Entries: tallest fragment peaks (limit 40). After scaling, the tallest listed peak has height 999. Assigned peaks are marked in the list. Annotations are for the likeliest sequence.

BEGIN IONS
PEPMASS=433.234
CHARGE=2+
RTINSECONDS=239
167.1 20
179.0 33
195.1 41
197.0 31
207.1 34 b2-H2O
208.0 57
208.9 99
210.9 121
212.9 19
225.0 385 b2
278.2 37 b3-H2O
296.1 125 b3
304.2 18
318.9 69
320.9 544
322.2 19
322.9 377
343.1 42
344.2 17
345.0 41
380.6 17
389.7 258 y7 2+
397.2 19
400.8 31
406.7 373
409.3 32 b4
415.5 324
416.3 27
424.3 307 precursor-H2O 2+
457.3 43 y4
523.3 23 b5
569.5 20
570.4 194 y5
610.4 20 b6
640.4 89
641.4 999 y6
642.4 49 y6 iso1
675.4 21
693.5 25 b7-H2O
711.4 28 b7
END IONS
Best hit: SHALNSTK[Label:13C(6)15N(2)]
Probability correct: 0.99
Alternative assignments: none
Calculated monoisotopic mass: 864.4545 Da; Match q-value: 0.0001; From protein: Large ribosomal subunit protein bL28 (rpmB, A6QGC4); Observed mass: 864.453 Da

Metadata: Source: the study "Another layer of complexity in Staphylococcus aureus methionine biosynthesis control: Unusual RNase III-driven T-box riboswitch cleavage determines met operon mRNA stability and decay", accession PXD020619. Source species: Staphylococcus aureus subsp. aureus str. Newman. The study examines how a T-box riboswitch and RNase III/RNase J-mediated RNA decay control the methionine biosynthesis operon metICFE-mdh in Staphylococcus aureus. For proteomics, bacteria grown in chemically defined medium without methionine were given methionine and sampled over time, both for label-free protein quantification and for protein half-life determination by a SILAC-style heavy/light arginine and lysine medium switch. Cleavage enzyme: trypsin. Fragmentation: CID. Fragments were measured at unit resolution, so match them within 0.5 m/z.